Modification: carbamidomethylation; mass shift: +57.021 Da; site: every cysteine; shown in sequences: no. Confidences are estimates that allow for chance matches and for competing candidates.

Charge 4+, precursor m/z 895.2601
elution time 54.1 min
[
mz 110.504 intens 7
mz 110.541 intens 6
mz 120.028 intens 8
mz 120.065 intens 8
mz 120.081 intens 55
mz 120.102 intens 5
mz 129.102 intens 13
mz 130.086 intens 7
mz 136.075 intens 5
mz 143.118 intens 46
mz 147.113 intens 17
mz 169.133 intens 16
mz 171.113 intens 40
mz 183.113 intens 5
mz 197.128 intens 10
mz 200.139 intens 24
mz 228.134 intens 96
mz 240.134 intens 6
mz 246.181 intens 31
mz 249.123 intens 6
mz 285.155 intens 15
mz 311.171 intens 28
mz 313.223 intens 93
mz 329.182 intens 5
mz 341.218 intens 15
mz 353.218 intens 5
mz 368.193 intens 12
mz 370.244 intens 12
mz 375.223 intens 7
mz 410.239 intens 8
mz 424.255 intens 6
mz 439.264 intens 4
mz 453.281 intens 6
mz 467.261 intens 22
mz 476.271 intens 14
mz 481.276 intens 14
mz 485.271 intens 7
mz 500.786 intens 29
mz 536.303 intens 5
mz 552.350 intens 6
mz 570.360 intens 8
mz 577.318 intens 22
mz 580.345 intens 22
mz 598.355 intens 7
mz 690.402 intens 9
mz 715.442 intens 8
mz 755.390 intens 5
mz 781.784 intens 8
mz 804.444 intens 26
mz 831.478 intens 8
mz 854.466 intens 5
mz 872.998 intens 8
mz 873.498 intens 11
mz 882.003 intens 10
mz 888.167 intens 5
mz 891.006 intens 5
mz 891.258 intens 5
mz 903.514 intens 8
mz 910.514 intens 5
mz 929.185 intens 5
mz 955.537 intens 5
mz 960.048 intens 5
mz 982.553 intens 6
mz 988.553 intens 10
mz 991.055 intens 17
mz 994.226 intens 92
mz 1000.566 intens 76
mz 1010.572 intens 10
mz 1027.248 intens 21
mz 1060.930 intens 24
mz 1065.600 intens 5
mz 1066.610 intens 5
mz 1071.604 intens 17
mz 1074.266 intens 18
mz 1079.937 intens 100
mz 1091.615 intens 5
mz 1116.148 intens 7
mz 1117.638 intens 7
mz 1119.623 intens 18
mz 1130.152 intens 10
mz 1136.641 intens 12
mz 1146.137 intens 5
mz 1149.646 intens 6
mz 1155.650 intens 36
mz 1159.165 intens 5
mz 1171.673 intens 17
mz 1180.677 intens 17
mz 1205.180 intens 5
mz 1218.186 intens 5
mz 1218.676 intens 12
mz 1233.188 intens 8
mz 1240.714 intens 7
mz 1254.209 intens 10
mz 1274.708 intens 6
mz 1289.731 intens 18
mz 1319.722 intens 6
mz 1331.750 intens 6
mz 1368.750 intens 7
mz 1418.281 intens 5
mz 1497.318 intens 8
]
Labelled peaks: 147.11 [y1 +K]; 246.18 [y2 +V]; 375.22 [y3 +E]; 476.27 [y4 +T]; 577.32 [y5 +T]; 690.40 [y6 +I]; 804.44 [y7 +N]; 903.51 [y8 +V]; 1000.57 [y9 +P]; 500.79 [y9²⁺]; 1071.60 [y10 +A]; 536.30 [y10²⁺]; 1218.68 [y11 +F]; 1319.72 [y12 +T]; 994.23 [y28³⁺]; 1027.25 [y29³⁺ +V]; 1060.93 [y30³⁺ +T]; 1079.94 [y31³⁺ +G]; 1117.64 [y32³⁺ +I]; 1136.64 [y33³⁺ +G]; 1155.65 [y34³⁺ +G]; 171.11 [b2 +IG]; 228.13 [b3 +G]; 341.22 [b4 +I]; 598.36 [b7 +GTV]; 1130.15 [b23²⁺]; 1180.68 [b24²⁺ +T]; 1254.21 [b25²⁺ +F]; 1289.73 [b26²⁺ +A]; 129.10 [y1-H2O]; 130.09 [y1-NH3]; 982.55 [y9-H2O]; 481.28 [b6-H2O]; 580.35 [b7-H2O]; 1171.67 [b24-H2O²⁺]; 143.12 [a2]; 200.14 [a3]; 313.22 [a4]; 570.36 [a7]; 891.01 [parent-NH3⁴⁺]; 169.13 [internal VP-CO]; 197.13 [internal VP]; 249.12 [internal TF]; 285.16 [internal GGIG]; 311.17 [internal PVN]; 329.18 [internal NIT]; 353.22 [internal VPVG]; 424.26 [internal PVNI]; 120.08 [immonium F]; 891.26 [parent-NH3⁴⁺ isotope]
Best match: IGGIGTVPVGRVETGILRPGMVVTFAPVNITTEVK (secure)
Modifications: none
Theoretical neutral mass: 3577.0066 Da
Matched intensity: 76%
Cleavages seen: 19 of 34
Protein match: Elongation factor 1-alpha 2 (EEF1A2, Q05639)
Order not shown by the fragments: P8-V23

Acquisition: Sampled organism(s): Homo sapiens. Sample details: material: right atrium biopsy; clinical group: mitral valve regurgitation; fraction: 6. The proteins underwent trypsin digestion. Spectra were recorded on Q Exactive using HCD fragmentation.